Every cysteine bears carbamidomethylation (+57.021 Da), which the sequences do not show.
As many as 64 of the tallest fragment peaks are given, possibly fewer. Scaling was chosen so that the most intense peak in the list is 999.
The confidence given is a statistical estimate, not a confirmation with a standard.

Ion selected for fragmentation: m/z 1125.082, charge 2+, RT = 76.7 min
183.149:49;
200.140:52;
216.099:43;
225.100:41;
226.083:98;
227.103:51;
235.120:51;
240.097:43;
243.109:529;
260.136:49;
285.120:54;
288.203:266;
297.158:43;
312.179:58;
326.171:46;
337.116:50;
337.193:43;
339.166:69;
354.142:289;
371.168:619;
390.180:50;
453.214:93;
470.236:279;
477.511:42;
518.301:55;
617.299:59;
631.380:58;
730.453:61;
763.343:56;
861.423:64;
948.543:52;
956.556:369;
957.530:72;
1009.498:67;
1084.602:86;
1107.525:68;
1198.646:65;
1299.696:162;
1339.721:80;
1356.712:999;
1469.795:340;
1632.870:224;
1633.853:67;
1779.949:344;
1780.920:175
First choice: NQQVFYIGTNQPEVLTEIR (prob. 0.99)
Modified residues: none | Chemical formula: C100H157N27O32 | Monoisotopic mass: 2248.1488 Da | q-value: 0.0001 | Precursor neutral mass: 2248.149 Da
Peak annotations: 216.099 = internal-TN, 225.100 = b2-H2O, 226.083 = b2-NH3, 227.103 = internal-PE, 243.109 = b2, 288.203 = y2, 326.171 = internal-PEV, 354.142 = b3-NH3, 371.168 = b3, 453.214 = b4-NH3, 470.236 = b4, 518.301 = y4, 617.299 = b5, 631.380 = y5, 730.453 = y6, 763.343 = b6-NH3, 956.556 = y8, 1084.602 = y9, 1198.646 = y10, 1299.696 = y11, 1356.712 = y12, 1469.795 = y13, 1632.870 = y14, 1779.949 = y15

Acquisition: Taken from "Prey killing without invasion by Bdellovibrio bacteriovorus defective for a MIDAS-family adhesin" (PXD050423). Conditions of this sample: organism: Escherichia coli prey with Bdellovibrio bacteriovorus predator; strain: B. bacteriovorus HD100 Δbd0875 on E. coli S17-1; material: empty bdelloplasts enriched by Percoll gradient; genotype: predator deletion of bd0875 (MIDAS adhesin). Proteolysis: trypsin. Mass spectrometer: Q Exactive. Fragmentation method: HCD.